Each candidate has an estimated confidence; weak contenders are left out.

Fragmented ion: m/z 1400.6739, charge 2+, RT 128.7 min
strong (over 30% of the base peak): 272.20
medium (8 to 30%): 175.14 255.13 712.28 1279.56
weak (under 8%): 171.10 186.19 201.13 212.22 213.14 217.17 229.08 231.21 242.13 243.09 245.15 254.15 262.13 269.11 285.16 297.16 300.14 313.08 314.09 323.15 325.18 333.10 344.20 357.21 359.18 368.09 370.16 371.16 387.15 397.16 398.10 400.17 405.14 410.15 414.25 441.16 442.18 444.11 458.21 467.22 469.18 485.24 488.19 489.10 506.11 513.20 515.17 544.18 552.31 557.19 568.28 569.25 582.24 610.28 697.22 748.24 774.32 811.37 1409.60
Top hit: AGIEAANFPFC(+57.02)TIEPNTGVVPMPDPR - 0.90
Modified residues: carbamidomethylation on C11
Monoisotopic mass: 2799.3360 Da
Explained intensity: 60%
Bonds covered: 10 of 25
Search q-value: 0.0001
Taxon: Escherichia coli
Precursor neutral mass: 2799.333 Da
Order not fixed by the main ion series: A1-I3, N7-F8, P9-V19, P21-P23
Peak assignments:
  175.14 y1
  242.13 b3
  254.15 y2-H2O
  255.13 y2-NH3
  272.20 y2
  370.16 y3-NH3
  371.16 b4
  387.15 y3
  414.25 a5
  442.18 b5
  467.22 y4-NH3
  485.24 a6
  513.20 b6
  610.28 b7-NH3
  712.28 y6
  774.32 b8
  811.37 y7
  1279.56 b12 or y12

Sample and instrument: This sample is of Escherichia coli origin. Cell pellets were lysed in 8 M urea by sonication, then reduced (TCEP), alkylated (iodoacetamide) and digested with trypsin. Peptides were desalted on C18 and analysed by nanoLC (M-Class, C18) on an Orbitrap Fusion Lumos. Sample conditions: material: cells. Protease for the digest: trypsin. Measured on Orbitrap Fusion Lumos. Low-resolution MS/MS; allow 0.5 m/z on fragment masses.